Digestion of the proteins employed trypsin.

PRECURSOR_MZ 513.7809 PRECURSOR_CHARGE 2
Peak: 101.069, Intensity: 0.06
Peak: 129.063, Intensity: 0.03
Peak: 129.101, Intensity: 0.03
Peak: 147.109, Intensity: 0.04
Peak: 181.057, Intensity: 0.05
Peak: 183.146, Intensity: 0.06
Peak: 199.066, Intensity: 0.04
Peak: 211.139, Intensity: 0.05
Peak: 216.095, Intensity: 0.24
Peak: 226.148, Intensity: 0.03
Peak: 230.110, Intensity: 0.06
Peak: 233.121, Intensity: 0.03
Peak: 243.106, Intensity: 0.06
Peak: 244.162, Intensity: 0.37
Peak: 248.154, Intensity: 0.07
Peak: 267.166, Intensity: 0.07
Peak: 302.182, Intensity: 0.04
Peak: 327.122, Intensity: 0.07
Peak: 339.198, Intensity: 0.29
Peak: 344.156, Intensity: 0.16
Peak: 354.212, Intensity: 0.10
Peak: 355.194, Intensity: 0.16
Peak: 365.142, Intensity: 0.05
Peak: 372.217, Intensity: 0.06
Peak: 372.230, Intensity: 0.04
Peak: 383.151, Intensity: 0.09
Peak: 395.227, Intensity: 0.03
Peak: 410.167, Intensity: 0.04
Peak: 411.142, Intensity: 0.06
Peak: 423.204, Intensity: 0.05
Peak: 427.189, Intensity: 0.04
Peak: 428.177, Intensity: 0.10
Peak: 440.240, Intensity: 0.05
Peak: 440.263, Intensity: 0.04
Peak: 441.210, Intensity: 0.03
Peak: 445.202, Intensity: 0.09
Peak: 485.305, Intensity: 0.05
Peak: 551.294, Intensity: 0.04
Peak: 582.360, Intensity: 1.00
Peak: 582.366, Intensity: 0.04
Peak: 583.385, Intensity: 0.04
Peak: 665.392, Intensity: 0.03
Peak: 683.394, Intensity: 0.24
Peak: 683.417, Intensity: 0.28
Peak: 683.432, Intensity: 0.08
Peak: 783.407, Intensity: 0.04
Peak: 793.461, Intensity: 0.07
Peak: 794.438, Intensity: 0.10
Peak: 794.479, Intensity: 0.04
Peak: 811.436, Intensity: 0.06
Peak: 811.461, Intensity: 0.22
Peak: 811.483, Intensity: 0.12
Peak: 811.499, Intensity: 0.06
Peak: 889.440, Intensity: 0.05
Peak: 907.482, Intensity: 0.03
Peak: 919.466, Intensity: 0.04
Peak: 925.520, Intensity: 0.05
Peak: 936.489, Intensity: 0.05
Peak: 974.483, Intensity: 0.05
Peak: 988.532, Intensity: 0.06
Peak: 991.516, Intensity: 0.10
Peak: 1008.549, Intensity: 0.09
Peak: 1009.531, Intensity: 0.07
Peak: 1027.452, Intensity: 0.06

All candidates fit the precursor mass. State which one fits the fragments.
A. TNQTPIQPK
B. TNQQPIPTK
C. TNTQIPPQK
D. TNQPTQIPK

TNQTPIQPK, choice A.

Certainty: very strong, 99%
Interpreted peaks: 244.16 [y2] | 372.23 [y3] | 485.31 [y4] | 582.36 [y5] | 683.42 [y6] | 811.46 [y7] | 925.52 [y8] | 216.10 [b2] | 344.16 [b3] | 445.20 [b4] | 783.41 [b7] | 129.10 [y1-H2O] | 354.21 [y3-H2O] | 355.19 [y3-NH3] | 665.39 [y6-H2O] | 793.46 [y7-H2O] | 794.44 [y7-NH3] | 907.48 [y8-H2O] | 427.19 [b4-H2O] | 428.18 [b4-NH3] | 243.11 [internal NQ] | 441.21 [internal NQTP]